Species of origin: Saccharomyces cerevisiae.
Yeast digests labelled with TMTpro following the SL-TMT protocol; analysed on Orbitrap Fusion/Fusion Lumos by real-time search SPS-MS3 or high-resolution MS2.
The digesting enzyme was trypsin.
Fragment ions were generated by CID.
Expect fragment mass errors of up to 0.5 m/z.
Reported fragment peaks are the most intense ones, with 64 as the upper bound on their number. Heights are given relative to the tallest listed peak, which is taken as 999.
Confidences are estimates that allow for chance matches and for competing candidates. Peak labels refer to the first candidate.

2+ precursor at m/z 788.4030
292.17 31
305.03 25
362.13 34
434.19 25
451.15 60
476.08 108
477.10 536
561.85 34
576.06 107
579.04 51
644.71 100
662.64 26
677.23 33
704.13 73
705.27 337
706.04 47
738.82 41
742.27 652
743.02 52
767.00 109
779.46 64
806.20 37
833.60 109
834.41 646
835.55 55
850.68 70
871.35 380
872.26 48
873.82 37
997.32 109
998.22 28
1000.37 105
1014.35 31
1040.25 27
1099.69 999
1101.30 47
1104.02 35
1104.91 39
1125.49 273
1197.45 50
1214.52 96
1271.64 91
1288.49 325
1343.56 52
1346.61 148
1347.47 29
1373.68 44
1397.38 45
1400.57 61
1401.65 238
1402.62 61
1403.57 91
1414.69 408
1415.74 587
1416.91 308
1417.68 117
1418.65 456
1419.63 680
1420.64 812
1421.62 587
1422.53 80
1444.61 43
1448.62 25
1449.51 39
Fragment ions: 451.15 = y3, 579.04 = y4, 742.27 = y5, 871.35 = y6, 1000.37 = y7, 1099.69 = y8, 1214.52 = y9, 362.13 = b1, 477.10 = b2, 576.06 = b3, 705.27 = b4, 834.41 = b5, 997.32 = b6, 1125.49 = b7, 1288.49 = b8, 1401.65 = b9, 434.19 = y3-NH3, 1197.45 = y9-NH3, 1271.64 = b8-NH3, 677.23 = a4, 1373.68 = a9, 779.46 = prec-H2O^2, 835.55 = b5 iso1, 872.26 = y6 iso1, 998.22 = b6 iso1, 1402.62 = b9 iso1
Match: [iTRAQ8plex]-GDVEEYQYLR
Confidence: firm
Mods: an iTRAQ 8-plex tag on the N-terminus
Precursor mass error: +2.0 ppm
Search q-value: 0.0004
Protein's organism: Saccharomyces cerevisiae
Precursor neutral mass: 1574.791 Da